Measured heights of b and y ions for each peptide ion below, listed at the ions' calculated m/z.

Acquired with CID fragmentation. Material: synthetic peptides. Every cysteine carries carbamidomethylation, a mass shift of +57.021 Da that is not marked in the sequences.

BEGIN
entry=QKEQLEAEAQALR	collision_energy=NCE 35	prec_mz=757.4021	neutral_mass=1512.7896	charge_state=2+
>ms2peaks
359.240|14% y_3,
487.299|29% y_4,
558.336|86% y_5,
687.378|43% y_6,
693.373|29% y_12++,
887.458|100% y_8,
1000.542|57% y_9,
1128.601|29% y_10,
1257.643|71% y_11
END

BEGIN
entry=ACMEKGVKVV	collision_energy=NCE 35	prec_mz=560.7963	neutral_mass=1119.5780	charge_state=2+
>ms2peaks
217.155|9% y_2,
232.075|10% b_2,
345.250|7% y_3,
363.116|4% b_3,
444.318|10% y_4,
445.262|3% y_8++,
452.723|16% b_8++,
492.158|7% b_4,
501.340|11% y_5,
502.257|100% b_9++,
525.278|12% y_9++,
629.434|6% y_6,
758.477|6% y_7,
776.343|20% b_7,
889.518|12% y_8,
904.438|18% b_8
END

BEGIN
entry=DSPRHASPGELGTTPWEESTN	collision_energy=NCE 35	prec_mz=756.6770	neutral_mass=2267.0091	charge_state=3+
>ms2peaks
234.108|3% y_2,
321.140|4% y_3,
332.662|1% b_6++,
376.178|7% b_7++,
424.704|1% b_8++,
450.183|4% y_4,
453.215|2% b_9++,
456.220|2% b_4,
517.736|30% b_10++,
574.278|34% b_11++,
579.226|5% y_5,
593.279|3% b_5,
602.789|18% b_12++,
653.313|51% b_13++,
664.316|7% b_6,
703.837|62% b_14++,
765.305|1% y_6,
845.403|33% b_16++,
848.401|1% b_8,
862.358|56% y_7,
906.905|2% y_17++,
909.924|49% b_17++,
963.405|37% y_8,
974.445|68% b_18++,
984.956|3% y_18++,
1017.961|50% b_19++,
1033.482|4% y_19++,
1034.465|2% b_10,
1064.453|4% y_9,
1068.485|100% b_20++,
1121.475|16% y_10,
1234.559|10% y_11,
1517.675|2% y_14
END

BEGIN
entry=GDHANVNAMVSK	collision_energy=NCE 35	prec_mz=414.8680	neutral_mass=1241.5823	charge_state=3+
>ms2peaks
147.113|5% y_1,
167.110|1% y_3++,
173.056|1% b_2,
232.631|11% y_4++,
234.145|19% y_2,
248.101|2% b_5++,
268.149|7% y_5++,
297.635|26% b_6++,
310.115|2% b_3,
325.171|30% y_6++,
333.213|100% y_3,
354.657|45% b_7++,
374.705|16% y_7++,
381.152|38% b_4,
390.175|48% b_8++,
455.695|16% b_9++,
464.254|60% y_4,
467.245|2% y_9++,
495.195|15% b_5,
505.230|8% b_10++,
535.291|76% y_5,
548.746|5% b_11++,
594.263|26% b_6,
649.334|35% y_6,
708.306|4% b_7,
779.343|6% b_8,
910.384|2% b_9
END

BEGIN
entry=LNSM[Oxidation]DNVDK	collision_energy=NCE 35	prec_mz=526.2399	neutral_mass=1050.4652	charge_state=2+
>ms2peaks
228.134|16% b_2,
262.140|12% y_2,
315.166|4% b_3,
361.208|4% y_3,
369.160|2% y_6++,
412.676|13% y_7++,
462.202|9% b_4,
469.698|18% y_8++,
475.251|17% y_4,
577.229|6% b_5,
590.278|9% y_5,
691.272|3% b_6,
737.313|9% y_6,
790.340|4% b_7,
824.345|100% y_7,
905.367|9% b_8,
938.388|8% y_8
END

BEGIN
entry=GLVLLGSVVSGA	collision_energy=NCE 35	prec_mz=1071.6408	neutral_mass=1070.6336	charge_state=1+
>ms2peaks
383.265|2% b_4,
496.349|6% b_5,
519.277|2% y_6,
553.371|8% b_6,
576.299|5% y_7,
640.403|14% b_7,
689.383|13% y_8,
739.471|55% b_8,
802.467|15% y_9,
838.540|91% b_9,
901.535|2% y_10,
925.572|100% b_10,
982.593|48% b_11
END

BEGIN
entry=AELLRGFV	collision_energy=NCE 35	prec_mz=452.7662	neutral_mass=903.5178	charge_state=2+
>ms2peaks
201.087|49% b_2,
265.155|3% y_2,
314.171|25% b_3,
320.692|1% b_6++,
322.176|9% y_3,
352.726|29% y_6++,
394.227|47% b_7++,
417.248|8% y_7++,
427.255|7% b_4,
478.277|17% y_4,
583.356|19% b_5,
591.361|44% y_5,
640.378|3% b_6,
704.445|100% y_6,
787.446|47% b_7,
833.488|1% y_7
END

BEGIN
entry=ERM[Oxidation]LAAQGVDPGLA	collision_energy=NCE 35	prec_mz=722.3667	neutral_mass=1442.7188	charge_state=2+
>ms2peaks
286.151|2% b_2,
357.213|43% y_4,
433.186|2% b_3,
472.240|24% y_5,
486.750|1% b_9++,
544.264|2% b_10++,
546.270|4% b_4,
571.309|4% y_6,
592.790|2% b_11++,
617.308|11% b_5,
621.301|11% b_12++,
628.330|42% y_7,
677.843|100% b_13++,
688.345|10% b_6,
756.389|9% y_8,
816.403|24% b_7,
827.426|10% y_9,
873.425|3% b_8,
898.463|3% y_10,
972.493|47% b_9,
1011.547|2% y_11,
1087.520|76% b_10,
1158.582|2% y_12,
1241.594|2% b_12
END

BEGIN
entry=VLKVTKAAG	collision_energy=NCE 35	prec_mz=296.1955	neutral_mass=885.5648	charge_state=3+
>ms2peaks
213.160|3% b_2,
218.114|3% y_3,
271.189|2% b_5++,
273.666|1% y_6++,
337.713|29% y_7++,
346.208|2% y_4,
394.255|100% y_8++,
406.274|2% b_8++,
447.256|4% y_5,
546.325|5% y_6
END

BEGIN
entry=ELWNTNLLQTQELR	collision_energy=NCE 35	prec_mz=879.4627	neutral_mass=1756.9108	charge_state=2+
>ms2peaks
288.203|10% y_2,
417.246|10% y_3,
429.213|6% b_3,
543.256|6% b_4,
545.304|26% y_4,
608.338|10% y_10++,
644.304|16% b_5,
646.352|58% y_5,
665.360|6% y_11++,
758.347|48% b_6,
774.410|84% y_6,
814.941|45% y_13++,
871.431|100% b_7,
887.495|55% y_7,
984.515|23% b_8,
1000.579|26% y_8,
1112.573|26% b_9,
1114.621|35% y_9,
1213.621|32% b_10,
1215.669|19% y_10,
1329.712|16% y_11,
1341.680|6% b_11,
1470.722|10% b_12,
1515.791|16% y_12,
1583.806|19% b_13
END

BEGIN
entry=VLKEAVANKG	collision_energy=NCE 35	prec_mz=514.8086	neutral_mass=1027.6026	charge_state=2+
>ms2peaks
204.134|3% y_2,
213.160|6% b_2,
318.177|6% y_3,
341.255|12% b_3,
344.685|1% y_7++,
356.224|3% b_7++,
389.214|17% y_4,
408.732|80% y_8++,
413.245|4% b_8++,
465.274|24% y_9++,
470.297|30% b_4,
477.293|13% b_9++,
488.283|19% y_5,
541.334|10% b_5,
559.320|25% y_6,
640.403|21% b_6,
688.362|40% y_7,
711.440|14% b_7,
816.457|33% y_8,
825.483|18% b_8,
929.541|100% y_9
END

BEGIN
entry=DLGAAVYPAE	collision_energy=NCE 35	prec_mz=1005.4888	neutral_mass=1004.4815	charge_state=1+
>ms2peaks
316.150|2% y_3,
357.177|2% b_4,
428.214|2% b_5,
479.214|11% y_4,
527.282|5% b_6,
690.346|100% b_7,
787.398|3% b_8,
858.436|13% b_9,
890.462|4% y_9
END

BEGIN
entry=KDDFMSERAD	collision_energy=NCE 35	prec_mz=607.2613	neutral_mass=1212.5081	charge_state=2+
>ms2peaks
244.129|12% b_2,
354.653|1% y_6++,
359.156|23% b_3,
361.183|13% y_3,
427.173|2% b_7++,
428.187|8% y_7++,
485.700|3% y_8++,
490.226|14% y_4,
505.224|29% b_8++,
506.225|11% b_4,
540.743|31% b_9++,
543.214|66% y_9++,
577.258|65% y_5,
637.265|15% b_5,
708.298|56% y_6,
724.297|5% b_6,
853.340|7% b_7,
855.367|76% y_7,
970.393|58% y_8,
1085.420|100% y_9
END